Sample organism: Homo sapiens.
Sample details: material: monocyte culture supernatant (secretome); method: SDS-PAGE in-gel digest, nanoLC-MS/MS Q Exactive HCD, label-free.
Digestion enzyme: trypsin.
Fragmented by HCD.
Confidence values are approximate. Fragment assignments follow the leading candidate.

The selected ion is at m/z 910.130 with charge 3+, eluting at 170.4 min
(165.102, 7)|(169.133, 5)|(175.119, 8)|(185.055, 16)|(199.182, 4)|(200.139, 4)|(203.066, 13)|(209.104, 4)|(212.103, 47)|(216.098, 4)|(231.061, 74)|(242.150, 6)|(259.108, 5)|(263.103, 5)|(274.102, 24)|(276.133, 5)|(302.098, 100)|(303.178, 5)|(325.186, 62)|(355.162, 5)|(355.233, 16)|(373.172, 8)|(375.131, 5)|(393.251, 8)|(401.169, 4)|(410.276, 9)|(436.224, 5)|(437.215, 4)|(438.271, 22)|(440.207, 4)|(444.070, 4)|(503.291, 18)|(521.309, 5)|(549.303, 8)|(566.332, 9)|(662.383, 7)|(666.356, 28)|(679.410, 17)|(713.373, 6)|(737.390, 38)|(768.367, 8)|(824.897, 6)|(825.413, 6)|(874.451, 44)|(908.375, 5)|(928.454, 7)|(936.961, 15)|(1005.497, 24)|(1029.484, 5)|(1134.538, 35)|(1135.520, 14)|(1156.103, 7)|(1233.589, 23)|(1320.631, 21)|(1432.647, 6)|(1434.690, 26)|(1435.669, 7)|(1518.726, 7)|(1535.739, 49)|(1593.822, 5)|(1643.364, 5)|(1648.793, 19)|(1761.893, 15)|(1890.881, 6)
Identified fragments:
m/z 175.119: y1 +R
m/z 303.178: y2 +Q
m/z 503.291: y4 +TV
m/z 666.356: y5 +Y
m/z 737.390: y6 +A
m/z 874.451: y7 +H
m/z 1005.497: y8 +M
m/z 1134.538: y9 +E
m/z 1233.589: y10 +V
m/z 1320.631: y11 +S
m/z 1434.690: y12 +N
m/z 1535.739: y13 +T
m/z 768.367: y13^2
m/z 1648.793: y14 +I
m/z 824.897: y14^2
m/z 1761.893: y15 +L
m/z 231.061: b2 +DD
m/z 302.098: b3 +A
m/z 401.169: b4 +V
m/z 1593.822: b15
m/z 1518.726: y13-17
m/z 936.961: y16-17^2
m/z 203.066: a2
m/z 274.102: a3
m/z 373.172: a4
m/z 209.104: int(HA)
m/z 212.103: int(PN)
m/z 216.098: int(TN)
m/z 242.150: int(IQ)
m/z 325.186: int(PNL)
m/z 355.233: int(LIQ)
m/z 438.271: int(PNLI)
m/z 566.332: int(PNLIQ)
m/z 679.410: int(PNLIQL)
Potential peptides:
* DDAVPNLIQLITNSVEMHAYTVQR via the M+1 peak | 0.85
Mods: none; Chemical formula: C118H191N33O39S; Monoisotopic mass: 2726.3698 Da; Matched intensity: 81%; Bonds covered: 17 of 23; Source protein: AP-1 complex subunit gamma-1 (AP1G1, O43747); Order not fixed by the main ion series: P5-Q9, T21-V22